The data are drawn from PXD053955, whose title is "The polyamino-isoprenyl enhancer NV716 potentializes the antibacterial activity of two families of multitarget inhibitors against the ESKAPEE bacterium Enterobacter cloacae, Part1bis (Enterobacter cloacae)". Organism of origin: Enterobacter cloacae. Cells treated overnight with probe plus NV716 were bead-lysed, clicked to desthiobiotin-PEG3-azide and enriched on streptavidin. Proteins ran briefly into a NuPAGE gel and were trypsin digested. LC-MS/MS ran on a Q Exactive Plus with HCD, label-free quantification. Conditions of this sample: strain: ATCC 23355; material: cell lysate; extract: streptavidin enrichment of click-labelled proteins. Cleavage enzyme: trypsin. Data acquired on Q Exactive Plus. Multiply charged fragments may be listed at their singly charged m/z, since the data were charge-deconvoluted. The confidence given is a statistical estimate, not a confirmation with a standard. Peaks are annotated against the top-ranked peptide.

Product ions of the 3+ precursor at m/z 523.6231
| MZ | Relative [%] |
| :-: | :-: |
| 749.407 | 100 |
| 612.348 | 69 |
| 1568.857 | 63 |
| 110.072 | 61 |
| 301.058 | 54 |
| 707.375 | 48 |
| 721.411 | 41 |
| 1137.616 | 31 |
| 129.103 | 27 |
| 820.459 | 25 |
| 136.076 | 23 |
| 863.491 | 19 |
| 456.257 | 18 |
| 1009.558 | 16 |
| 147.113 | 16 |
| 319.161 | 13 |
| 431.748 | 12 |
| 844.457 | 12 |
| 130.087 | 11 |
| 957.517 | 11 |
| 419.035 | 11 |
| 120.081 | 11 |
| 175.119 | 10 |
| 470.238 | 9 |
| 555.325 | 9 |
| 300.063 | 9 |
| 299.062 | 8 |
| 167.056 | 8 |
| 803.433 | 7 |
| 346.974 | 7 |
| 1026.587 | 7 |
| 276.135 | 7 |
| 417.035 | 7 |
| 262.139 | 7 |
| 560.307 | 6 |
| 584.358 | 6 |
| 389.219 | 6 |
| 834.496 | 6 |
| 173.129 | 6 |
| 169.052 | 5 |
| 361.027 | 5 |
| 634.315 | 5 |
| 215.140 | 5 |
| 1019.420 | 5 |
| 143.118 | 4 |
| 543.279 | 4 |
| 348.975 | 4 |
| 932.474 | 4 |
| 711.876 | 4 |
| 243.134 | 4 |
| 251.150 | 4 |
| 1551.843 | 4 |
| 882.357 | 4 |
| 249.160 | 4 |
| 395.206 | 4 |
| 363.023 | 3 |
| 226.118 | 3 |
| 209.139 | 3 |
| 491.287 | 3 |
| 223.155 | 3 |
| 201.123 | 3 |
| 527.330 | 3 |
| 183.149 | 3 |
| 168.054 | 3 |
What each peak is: imm. H = 110.072 | imm. F = 120.081 | y1-H2O = 129.103 | y1-NH3 = 130.087 | y1 = 147.113 | internal-IE-CO = 215.140 | internal-HI-CO = 223.155 | internal-IE = 243.134 | internal-HI = 251.150 | y2 = 262.139 | internal-FQ = 276.135 | y3 = 319.161 | internal-IFQ = 389.219 | b8^2 = 431.748 | b4 = 456.257 | a5 = 527.330 | y5-NH3 = 543.279 | b5 = 555.325 | y5 = 560.307 | b6 = 612.348 | y6 = 707.375 | b13^2 = 711.876 | a7 = 721.411 | b7 = 749.407 | y7-NH3 = 803.433 | y7 = 820.459 | y8 = 957.517 | b9 = 1009.558 | b10 = 1137.616 | precursor = 1568.857
Peptide: RGIEVGHIFQLGDK (prob. 0.99)
Elemental formula: C70H113N21O20; Calculated monoisotopic mass: 1567.8471 Da; Precursor error: +0.3 ppm; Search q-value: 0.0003; Precursor neutral mass: 1567.847 Da; Order taken from the database: R1-E4